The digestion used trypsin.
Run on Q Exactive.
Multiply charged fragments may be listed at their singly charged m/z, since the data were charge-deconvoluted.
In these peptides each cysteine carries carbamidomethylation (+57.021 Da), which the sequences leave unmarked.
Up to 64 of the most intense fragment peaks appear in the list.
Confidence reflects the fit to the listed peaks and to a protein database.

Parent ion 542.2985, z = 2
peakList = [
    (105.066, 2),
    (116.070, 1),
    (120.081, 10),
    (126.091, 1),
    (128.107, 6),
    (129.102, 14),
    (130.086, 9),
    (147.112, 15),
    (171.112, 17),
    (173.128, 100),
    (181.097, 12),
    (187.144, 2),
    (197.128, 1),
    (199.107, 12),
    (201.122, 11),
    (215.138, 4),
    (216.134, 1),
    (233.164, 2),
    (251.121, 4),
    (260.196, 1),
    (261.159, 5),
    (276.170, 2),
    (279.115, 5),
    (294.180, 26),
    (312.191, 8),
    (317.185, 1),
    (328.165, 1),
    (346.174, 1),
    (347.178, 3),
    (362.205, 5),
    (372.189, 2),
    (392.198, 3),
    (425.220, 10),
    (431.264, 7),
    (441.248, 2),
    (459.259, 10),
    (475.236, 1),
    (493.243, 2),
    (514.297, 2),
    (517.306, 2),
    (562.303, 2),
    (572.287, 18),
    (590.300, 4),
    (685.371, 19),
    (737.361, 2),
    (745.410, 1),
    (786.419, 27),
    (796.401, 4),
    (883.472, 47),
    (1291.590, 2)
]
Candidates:
1. SIPTLFMFK: secure
Modifications: none
Formula: C53H82N10O12S
Monoisotopic mass: 1082.5834 Da
Precursor mass error: -0.9 ppm
Neutral mass: 1082.582 Da
Annotated peaks: 173.128 [a2]; 883.472 [y7]; 786.419 [y6]; 294.180 [y2]; 685.371 [y5]; 572.287 [y4]; 171.112 [internal-PT-28]; 147.112 [y1]; 129.102 [y1-18]; 199.107 [internal-PT]; 181.097 [internal-PT-18]; 201.122 [b2]; 425.220 [y3]; 459.259 [internal-PTLF]; 120.081 [imm F]; 130.086 [y1-17]; 312.191 [internal-IPT]; 279.115 [internal-FM]; 362.205 [internal-TLF]; 261.159 [internal-LF]; 590.300 [internal-PTLFM]; 251.121 [internal-FM-28]; 215.138 [internal-TL]; 392.198 [internal-LFM]; 187.144 [internal-TL-28]; 276.170 [y2-18]; 493.243 [internal-TLFM]; 233.164 [internal-LF-28]; 197.128 [internal-TL-18]